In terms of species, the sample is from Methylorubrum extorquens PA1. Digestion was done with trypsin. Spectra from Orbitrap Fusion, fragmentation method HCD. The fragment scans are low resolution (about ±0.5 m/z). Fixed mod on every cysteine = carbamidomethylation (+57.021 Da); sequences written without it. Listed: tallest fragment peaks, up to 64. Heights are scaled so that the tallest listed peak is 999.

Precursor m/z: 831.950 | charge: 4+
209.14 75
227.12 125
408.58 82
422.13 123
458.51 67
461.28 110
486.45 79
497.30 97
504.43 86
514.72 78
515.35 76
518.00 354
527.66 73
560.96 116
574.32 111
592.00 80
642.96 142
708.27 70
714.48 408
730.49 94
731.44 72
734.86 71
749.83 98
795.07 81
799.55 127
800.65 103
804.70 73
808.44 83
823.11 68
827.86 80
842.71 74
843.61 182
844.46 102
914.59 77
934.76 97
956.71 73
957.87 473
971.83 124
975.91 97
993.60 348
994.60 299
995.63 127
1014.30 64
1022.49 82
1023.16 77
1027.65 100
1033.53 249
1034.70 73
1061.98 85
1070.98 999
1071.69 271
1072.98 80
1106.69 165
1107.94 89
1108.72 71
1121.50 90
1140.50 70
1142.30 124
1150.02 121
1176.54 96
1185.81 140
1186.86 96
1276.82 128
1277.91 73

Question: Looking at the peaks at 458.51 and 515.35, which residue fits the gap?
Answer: The gap equals 56.84 and corresponds to glycine (G), which has a residue mass of 57.02.

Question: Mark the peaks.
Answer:
- 458.51: y4
- 515.35: y5
- 993.60: y9
- 1106.69: y10
- 1276.82: y12
- 957.87: y19++
- 1022.49: y20++
- 1070.98: y21++
- 714.48: y21+++
- 1121.50: y22++
- 1150.02: y23++
- 1071.69: y32+++
- 730.49: b7
- 843.61: b8
- 1027.65: b10
- 1185.81: b12
- 734.86: b15++
- 497.30: y9++ or y5-H2O
- 844.46: b8 isotope
- 1186.86: b12 isotope
- 1277.91: y12 isotope

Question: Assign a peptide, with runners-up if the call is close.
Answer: {"IPPHVEGLIAGTPEGGTVDAHGILPFYAGLVAR": "99%"}